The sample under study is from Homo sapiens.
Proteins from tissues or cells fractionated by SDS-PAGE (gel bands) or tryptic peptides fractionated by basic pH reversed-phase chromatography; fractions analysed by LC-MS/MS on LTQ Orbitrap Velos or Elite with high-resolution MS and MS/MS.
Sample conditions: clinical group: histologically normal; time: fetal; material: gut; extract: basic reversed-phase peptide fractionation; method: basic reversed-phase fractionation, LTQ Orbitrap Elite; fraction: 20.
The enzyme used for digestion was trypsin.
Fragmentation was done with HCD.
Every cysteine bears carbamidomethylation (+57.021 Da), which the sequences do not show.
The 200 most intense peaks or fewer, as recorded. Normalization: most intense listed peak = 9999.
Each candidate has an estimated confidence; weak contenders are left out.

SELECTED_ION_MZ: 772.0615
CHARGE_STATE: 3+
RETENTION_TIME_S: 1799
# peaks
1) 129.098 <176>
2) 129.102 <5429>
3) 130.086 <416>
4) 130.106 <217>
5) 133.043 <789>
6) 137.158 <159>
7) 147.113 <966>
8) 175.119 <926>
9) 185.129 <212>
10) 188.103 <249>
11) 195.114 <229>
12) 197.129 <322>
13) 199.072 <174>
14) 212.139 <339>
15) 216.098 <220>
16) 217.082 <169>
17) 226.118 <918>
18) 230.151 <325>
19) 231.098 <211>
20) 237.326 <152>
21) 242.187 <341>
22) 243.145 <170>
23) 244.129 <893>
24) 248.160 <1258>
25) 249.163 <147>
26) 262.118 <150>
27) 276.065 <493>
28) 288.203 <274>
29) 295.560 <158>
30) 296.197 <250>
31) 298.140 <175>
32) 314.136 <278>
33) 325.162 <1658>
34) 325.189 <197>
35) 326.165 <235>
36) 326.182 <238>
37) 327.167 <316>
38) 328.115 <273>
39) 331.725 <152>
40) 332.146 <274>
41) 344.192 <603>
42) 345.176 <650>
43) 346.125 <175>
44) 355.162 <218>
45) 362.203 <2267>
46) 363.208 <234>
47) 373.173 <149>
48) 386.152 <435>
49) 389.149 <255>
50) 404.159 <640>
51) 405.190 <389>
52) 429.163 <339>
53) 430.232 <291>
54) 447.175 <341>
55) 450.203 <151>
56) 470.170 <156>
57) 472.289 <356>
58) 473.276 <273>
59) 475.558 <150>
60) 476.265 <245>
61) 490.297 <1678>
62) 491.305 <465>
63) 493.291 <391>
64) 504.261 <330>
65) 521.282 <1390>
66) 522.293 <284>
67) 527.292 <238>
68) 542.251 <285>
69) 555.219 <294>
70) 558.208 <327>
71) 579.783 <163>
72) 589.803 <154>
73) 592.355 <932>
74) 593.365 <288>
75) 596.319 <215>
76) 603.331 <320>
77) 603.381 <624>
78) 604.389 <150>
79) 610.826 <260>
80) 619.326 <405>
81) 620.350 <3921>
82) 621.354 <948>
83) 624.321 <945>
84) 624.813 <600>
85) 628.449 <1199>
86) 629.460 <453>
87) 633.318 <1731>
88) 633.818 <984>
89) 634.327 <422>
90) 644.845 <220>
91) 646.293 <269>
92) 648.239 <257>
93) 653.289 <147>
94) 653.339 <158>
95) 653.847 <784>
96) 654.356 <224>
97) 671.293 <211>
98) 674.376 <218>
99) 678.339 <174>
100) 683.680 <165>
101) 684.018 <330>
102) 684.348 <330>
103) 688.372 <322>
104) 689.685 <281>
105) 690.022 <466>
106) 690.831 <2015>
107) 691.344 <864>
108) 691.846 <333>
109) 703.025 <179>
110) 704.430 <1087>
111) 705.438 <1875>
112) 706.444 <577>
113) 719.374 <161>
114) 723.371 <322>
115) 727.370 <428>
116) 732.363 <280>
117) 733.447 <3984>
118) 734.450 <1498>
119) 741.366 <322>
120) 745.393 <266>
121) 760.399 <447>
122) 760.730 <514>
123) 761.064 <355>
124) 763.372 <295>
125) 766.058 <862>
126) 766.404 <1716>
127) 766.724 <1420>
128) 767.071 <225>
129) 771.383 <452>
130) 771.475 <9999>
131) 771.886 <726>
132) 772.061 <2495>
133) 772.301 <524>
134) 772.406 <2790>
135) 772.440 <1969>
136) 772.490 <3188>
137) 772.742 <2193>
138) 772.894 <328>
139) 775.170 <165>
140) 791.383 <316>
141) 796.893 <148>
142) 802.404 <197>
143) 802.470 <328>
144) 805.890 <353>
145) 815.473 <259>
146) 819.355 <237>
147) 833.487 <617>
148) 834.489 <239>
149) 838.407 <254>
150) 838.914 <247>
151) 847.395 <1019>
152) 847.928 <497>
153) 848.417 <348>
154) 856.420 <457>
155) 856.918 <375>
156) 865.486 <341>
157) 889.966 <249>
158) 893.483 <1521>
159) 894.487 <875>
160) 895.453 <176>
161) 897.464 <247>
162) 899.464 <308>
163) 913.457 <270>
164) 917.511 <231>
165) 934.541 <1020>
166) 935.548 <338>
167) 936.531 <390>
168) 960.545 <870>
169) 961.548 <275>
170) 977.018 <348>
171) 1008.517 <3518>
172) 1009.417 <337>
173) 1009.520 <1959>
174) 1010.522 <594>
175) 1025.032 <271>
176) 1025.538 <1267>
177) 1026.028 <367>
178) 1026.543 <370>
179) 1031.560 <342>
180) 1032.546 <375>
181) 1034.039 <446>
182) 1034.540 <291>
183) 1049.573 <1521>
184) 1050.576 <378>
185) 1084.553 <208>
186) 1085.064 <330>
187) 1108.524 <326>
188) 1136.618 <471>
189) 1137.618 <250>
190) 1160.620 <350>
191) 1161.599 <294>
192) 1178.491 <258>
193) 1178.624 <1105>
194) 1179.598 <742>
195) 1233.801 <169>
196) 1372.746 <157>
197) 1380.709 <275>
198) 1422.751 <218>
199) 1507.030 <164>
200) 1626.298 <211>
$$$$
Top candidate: [-17.0265]-QGRPVVICDKEDTETIKNTK
Confidence in the match: 99%
Lower-ranked matches: none
Molecular formula: C97H164N28O35S | Monoisotopic mass: 2313.1635 Da | Share of listed intensity explained: 35% | Protein match: Glutamine--fructose-6-phosphate aminotransferase [isomerizing] 1 (GFPT1, Q06210)
What each peak is: 129.102 y1-H2O | 130.086 y1-NH3 | 130.106 y1-H2O iso1 | 133.043 Imm-C(cam) | 147.113 y1 | 188.103 internal-NT-CO | 197.129 internal-PV | 199.072 internal-DT-H2O | 216.098 internal-NT | 217.082 internal-DT | 230.151 y2-H2O | 231.098 internal-TE | 242.187 internal-IK | 243.145 internal-KN | 244.129 internal-DK | 248.160 y2 | 249.163 y2 iso1 | 276.065 internal-CD | 296.197 internal-PVV | 314.136 internal-TET-H2O | 325.162 b3 | 326.165 b3 iso1 | 328.115 internal-EDT-H2O | 332.146 internal-TET | 344.192 y3-H2O | 345.176 y3-NH3 | 346.125 internal-EDT | 355.162 internal-DKE-H2O | 362.203 y3 | 363.208 y3 iso1 | 373.173 internal-DKE | 389.149 internal-ICD | 404.159 internal-CDK | 405.190 b4-NH3 | 447.175 internal-DTET | 472.289 y4-H2O | 473.276 y4-NH3 | 490.297 y4 | 491.305 y4 iso1 | 493.291 a5 | 504.261 b5-NH3 | 521.282 b5 | 589.803 y10++ | 592.355 a6 | 603.331 b6-NH3 | 603.381 y5 | 604.389 y5 iso1 | 620.350 b6 | 621.354 b6 iso1 | 624.813 b11-NH3++ | 633.318 b11++ | 633.818 b11++ iso1 | 644.845 y11-H2O++ | 653.847 y11++ | 690.831 b12++ | 704.430 y6 | 766.058 parent-H2O+++ | 772.061 parent+++ | 791.383 y13++ | 847.395 b15-H2O++